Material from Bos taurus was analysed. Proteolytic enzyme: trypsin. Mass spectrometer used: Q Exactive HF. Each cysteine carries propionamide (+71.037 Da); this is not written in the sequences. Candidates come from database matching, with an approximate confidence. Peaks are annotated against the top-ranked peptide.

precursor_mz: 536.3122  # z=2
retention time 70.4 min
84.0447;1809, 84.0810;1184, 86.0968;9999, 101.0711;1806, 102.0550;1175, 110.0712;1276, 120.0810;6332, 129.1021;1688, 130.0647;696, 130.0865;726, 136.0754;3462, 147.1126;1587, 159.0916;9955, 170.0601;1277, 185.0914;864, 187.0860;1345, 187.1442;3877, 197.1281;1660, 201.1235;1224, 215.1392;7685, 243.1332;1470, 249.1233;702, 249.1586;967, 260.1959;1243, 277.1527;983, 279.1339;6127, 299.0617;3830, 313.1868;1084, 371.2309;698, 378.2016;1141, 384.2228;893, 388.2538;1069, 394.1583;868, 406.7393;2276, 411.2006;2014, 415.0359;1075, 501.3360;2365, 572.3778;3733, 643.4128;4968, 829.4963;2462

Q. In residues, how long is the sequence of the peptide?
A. 9 amino acid residues.

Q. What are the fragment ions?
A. 147.1126 [y1 +K], 260.1959 [y2 +L], 388.2538 [y3 +Q], 501.3360 [y4 +L], 572.3778 [y5 +A], 643.4128 [y6 +A], 829.4963 [y7 +W], 243.1332 [b2 +EL], 129.1021 [y1-H2O], 130.0865 [y1-NH3], 371.2309 [y3-NH3], 406.7393 [y7-NH3(2+)], 411.2006 [b3-H2O], 102.0550 [a1], 215.1392 [a2], 313.1868 [int. ALQ], 384.2228 [int. AALQ], 84.0447 [imm(E-H2O)], 84.0810 [imm(K-NH3)], 86.0968 [imm(L/I)], 101.0711 [imm(Q)], 159.0916 [imm(W)]

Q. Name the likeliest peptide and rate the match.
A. ELWAALQLK
Certainty: very strong

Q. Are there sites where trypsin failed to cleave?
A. Zero missed sites.

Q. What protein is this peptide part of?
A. protein-ribulosamine 3-kinase (FN3KRP, Q0P592), residues 191 to 199.

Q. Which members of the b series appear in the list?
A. b2.